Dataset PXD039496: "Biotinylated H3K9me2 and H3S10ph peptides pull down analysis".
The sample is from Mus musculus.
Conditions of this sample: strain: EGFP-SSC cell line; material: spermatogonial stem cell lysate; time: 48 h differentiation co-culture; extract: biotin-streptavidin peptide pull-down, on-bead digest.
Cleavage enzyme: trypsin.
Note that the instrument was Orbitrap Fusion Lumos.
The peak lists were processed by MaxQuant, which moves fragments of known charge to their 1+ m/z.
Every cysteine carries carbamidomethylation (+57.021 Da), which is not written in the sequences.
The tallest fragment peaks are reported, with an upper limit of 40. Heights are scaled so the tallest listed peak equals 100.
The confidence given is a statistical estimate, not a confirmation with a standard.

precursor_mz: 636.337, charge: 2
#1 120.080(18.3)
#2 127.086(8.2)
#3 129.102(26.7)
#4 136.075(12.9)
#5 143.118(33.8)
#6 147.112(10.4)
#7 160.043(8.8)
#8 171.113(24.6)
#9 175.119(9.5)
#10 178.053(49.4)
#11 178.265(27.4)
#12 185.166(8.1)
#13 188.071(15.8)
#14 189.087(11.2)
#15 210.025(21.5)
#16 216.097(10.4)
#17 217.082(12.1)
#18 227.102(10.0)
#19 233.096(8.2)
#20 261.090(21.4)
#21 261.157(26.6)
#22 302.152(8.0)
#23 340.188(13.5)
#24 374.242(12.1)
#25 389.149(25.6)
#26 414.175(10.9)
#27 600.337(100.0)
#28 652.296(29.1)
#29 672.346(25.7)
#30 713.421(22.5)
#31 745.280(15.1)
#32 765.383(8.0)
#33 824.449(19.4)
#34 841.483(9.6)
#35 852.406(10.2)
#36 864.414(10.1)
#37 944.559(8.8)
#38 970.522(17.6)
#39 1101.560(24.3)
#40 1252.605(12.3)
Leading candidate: AVMEQIPEINK, probability 99%
Monoisotopic mass: 1270.6591 Da
Share of listed intensity explained: 58%
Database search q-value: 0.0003
Source protein: Exportin-5 (Xpo5, Q924C1)
Fragment ions: y1 (147.112), y2 (261.157), y3 (374.242), y5 (600.337), y6 (713.421), y7 (841.483), y8 (970.522), y9 (1101.560), b2 (171.113), b3 (302.152), b6 (672.346), y1-H2O (129.102), y7-NH3 (824.449), a2 (143.118), int(PE) (227.102), int(ME-CO) (233.096), int(ME) (261.090), int(IPE) (340.188), int(MEQ) (389.149)